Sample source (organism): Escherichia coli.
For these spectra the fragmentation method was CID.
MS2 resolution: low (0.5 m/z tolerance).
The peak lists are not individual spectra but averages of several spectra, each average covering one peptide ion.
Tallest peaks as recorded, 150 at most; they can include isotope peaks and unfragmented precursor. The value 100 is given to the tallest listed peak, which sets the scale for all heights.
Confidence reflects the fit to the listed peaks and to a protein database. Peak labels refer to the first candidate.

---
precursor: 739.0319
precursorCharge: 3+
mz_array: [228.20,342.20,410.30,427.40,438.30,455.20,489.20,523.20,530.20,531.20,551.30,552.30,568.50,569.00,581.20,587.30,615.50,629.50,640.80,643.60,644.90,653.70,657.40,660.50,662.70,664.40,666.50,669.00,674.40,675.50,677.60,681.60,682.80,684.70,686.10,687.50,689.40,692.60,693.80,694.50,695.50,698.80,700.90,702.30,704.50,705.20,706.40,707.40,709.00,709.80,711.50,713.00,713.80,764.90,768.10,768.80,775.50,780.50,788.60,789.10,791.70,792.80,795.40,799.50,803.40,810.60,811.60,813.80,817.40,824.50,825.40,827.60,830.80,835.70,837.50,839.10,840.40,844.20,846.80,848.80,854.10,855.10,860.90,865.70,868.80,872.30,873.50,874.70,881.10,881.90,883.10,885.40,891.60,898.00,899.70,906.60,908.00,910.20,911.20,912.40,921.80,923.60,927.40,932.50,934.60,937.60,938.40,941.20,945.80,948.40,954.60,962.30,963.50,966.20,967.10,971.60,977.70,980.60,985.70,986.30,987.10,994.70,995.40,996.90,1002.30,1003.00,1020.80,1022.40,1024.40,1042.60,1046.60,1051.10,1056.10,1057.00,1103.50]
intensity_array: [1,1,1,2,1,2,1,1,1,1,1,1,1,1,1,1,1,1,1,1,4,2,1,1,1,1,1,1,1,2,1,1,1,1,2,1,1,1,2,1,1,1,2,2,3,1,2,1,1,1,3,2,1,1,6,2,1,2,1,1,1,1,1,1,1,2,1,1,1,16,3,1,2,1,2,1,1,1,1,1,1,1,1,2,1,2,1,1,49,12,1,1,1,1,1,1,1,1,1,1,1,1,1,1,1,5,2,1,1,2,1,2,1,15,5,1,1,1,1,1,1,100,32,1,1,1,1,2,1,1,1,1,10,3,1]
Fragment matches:
mz,ion
711.50,y11^2
768.10,y12^2
824.50,y13^2
881.10,y14^2
937.60,y15^2
966.20,y16^2
994.70,y17^2
830.80,b15^2
644.90,y10-H2O^2
Sequence: NLGGIIIIDFIDM(+15.99)NNEDHR
Confidence: 99%
Other contenders: none
Elemental formula: C95H151N27O32S; Bond coverage: 8 of 18; Protein match: Ribonuclease G (rng, P0A9J0); Protein positions: 339-357; Residues the ladder does not order: N1-L2, D9-N15, E16-R19